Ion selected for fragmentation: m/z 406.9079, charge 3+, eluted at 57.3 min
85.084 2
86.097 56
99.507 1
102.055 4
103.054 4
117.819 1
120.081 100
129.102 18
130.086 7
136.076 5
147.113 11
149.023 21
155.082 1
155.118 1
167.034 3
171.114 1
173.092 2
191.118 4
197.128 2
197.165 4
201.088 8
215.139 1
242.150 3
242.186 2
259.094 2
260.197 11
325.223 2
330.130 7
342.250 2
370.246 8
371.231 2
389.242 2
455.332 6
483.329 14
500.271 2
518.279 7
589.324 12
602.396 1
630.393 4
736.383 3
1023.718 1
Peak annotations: 147.113 y1, 260.197 y2, 389.242 y3, 518.279 y4, 589.324 y5, 736.383 y6, 242.186 b2, 370.246 b4, 483.329 b5, 630.393 b6, 129.102 y1-H2O, 130.086 y1-NH3, 371.231 y3-H2O, 500.271 y4-H2O, 342.250 a4, 455.332 a5, 171.114 internal LG, 173.092 internal AE-CO, 201.088 internal AE, 242.150 internal LGA, 259.094 internal EE, 330.130 internal AEE, 86.097 imm(L/I), 102.055 imm(E), 120.081 imm(F)
Sequence: KLGALFAEELK [almost certain]
Calculated monoisotopic mass: 1217.7020 Da | Precursor mass error: -0.1 ppm | Explained intensity: 84% | Source protein: Large ribosomal subunit protein uL18 (rplR, P56043) | Species: Helicobacter pylori

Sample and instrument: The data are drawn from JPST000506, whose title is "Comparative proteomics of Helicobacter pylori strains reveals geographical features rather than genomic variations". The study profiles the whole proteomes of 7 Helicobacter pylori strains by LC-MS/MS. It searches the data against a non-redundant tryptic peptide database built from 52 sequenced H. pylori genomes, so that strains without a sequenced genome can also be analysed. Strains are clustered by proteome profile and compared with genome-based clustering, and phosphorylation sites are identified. Digestion: trypsin.